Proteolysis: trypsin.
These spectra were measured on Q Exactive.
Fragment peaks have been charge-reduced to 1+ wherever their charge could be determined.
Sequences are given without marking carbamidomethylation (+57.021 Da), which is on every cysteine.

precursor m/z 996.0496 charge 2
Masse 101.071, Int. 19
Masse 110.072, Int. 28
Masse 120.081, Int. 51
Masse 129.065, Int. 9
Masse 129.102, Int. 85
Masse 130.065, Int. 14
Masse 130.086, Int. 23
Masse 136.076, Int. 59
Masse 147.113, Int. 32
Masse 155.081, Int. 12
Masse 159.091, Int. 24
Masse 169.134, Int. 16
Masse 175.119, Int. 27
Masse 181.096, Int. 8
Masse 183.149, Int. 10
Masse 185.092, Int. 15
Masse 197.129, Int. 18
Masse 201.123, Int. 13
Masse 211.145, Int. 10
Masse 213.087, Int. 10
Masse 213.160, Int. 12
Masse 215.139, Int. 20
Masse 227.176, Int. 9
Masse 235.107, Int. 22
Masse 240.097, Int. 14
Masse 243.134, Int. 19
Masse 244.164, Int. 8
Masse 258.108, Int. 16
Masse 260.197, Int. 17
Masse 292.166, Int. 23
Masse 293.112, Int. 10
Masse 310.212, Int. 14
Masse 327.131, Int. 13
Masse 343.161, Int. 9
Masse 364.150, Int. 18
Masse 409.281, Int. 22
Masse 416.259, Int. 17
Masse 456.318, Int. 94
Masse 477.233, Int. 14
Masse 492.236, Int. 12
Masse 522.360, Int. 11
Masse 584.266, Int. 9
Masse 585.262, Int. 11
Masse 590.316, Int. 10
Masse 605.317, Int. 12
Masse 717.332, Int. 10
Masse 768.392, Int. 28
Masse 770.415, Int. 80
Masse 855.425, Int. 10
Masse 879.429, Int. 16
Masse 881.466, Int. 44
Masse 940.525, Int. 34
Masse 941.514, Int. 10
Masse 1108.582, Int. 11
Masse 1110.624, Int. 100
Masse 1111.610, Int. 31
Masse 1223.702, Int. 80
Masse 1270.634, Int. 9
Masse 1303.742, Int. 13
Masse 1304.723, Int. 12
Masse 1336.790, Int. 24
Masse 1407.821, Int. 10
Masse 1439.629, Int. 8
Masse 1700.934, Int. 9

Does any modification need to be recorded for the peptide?
No, none.

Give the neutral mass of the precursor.
By the relation M = (m/z − 1.00728) × 2, M is 1990.085 Da.

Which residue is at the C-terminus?
The residue is arginine (R).

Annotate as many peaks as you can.
immonium Q 101.07
immonium Y 136.08
y1 175.12
b2 292.17
internal-YEA 364.15
y4 416.26
internal-YEAL 477.23
b4 584.27
b6 768.39
y7 770.42
b7 881.47
y9 940.53
b10 1108.58
y11 1110.62
y12 1223.70
y13 1336.79
y14 1407.82

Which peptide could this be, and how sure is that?
- YKYEALLLGGLPQEGLAR (secure)

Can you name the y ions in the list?
y1, y4, y7, y9, y11, y12, y13 and y14.

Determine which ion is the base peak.
The signal at m/z 1110.624 corresponds to y11, namely the last 11 residues (LGGLPQEGLAR), charge 1+.

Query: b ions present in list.
b2, b4, b6, b7 and b10.